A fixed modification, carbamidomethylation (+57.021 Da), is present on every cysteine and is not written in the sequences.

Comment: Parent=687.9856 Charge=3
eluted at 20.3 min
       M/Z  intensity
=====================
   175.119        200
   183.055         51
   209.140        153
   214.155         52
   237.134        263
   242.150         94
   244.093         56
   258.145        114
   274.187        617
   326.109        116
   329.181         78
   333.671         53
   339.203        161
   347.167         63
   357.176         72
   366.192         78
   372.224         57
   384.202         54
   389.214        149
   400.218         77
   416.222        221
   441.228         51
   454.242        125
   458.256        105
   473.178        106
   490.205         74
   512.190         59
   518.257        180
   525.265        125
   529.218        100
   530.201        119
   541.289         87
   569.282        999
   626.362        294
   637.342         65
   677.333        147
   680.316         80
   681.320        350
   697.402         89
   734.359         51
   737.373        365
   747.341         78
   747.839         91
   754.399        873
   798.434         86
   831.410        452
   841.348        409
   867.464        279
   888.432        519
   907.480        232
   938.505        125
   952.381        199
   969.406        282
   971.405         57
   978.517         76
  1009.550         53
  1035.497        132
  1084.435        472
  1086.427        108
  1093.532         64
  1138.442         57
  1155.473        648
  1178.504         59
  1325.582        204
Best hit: HVFGQPAK[Acetyl]ADQCYEDVR [0.99]
Molecular formula: C89H132N26O29S | Calculated mass: 2060.9374 Da | Explained intensity: 60% | Bonds covered: 15 of 16 | From protein: Coronin-1A (CORO1A, P31146) | Organism: Homo sapiens
Labelled peaks: 175.12 = y1, 209.14 = a2, 214.16 = internal AK[Acetyl]-CO, 237.13 = b2, 242.15 = internal AK[Acetyl], 244.09 = internal DQ, 274.19 = y2, 333.67 = b6 2+, 339.20 = internal PAK[Acetyl], 357.18 = internal K[Acetyl]AD, 366.19 = b3-H2O, 384.20 = b3, 389.21 = y3, 441.23 = b4, 454.24 = b8 2+, 518.26 = y4, 525.27 = internal PAK[Acetyl]AD, 541.29 = a5, 569.28 = b5, 681.32 = y5, 737.37 = b7, 747.34 = y12 2+, 747.84 = y12 2+ M+1, 841.35 = y6, 907.48 = b8, 952.38 = y7-NH3, 969.41 = y7, 978.52 = b9, 1084.44 = y8, 1093.53 = b10, 1138.44 = y9-NH3, 1155.47 = y9, 1325.58 = y10

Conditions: The sample material stems from Homo sapiens. Recorded for this sample: run type: fraction series; strain: Jurkat; material: cell lysate; extract: ubiquitinated peptides (COFRADIC enrichment); method: Q Exactive. Proteins were digested with trypsin. Fragmentation mode: HCD.